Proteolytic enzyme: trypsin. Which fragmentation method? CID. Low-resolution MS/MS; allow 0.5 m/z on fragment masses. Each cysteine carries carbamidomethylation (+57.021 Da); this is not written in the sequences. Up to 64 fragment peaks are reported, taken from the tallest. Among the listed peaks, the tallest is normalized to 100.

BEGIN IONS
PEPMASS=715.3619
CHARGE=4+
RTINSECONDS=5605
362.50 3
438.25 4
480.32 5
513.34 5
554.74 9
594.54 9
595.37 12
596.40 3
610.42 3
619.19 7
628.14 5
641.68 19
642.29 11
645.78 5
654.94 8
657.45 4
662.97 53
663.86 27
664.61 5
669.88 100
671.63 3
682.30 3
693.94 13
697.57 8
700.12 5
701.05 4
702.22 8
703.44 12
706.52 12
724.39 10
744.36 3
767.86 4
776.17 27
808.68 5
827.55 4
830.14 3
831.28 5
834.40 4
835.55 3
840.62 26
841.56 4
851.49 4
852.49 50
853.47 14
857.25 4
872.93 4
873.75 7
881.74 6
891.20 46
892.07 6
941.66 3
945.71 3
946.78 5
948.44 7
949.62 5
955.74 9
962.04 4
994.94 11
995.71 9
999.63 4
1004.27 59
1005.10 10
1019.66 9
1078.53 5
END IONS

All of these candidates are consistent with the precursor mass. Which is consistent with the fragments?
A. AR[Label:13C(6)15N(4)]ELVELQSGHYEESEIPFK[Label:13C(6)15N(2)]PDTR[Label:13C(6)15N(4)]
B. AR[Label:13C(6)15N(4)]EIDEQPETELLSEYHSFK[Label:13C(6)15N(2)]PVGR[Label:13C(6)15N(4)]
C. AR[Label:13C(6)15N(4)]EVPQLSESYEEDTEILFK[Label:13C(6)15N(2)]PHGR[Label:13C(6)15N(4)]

The answer is B.

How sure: 0.99
Identified fragments:
  438.25 y4
  945.71 y8
  662.97 y11²⁺
  776.17 y13²⁺
  840.62 y14²⁺
  891.20 y15²⁺
  594.54 y15³⁺
  955.74 y16²⁺
  1004.27 y17²⁺
  669.88 y17³⁺
  480.32 b4
  595.37 b5
  724.39 b6
  852.49 b7
  1078.53 b9
  654.94 b11²⁺
  703.44 y6-H2O
  706.52 b6-H2O or y18-H2O³⁺
  596.40 b5 13C
  853.47 b7 13C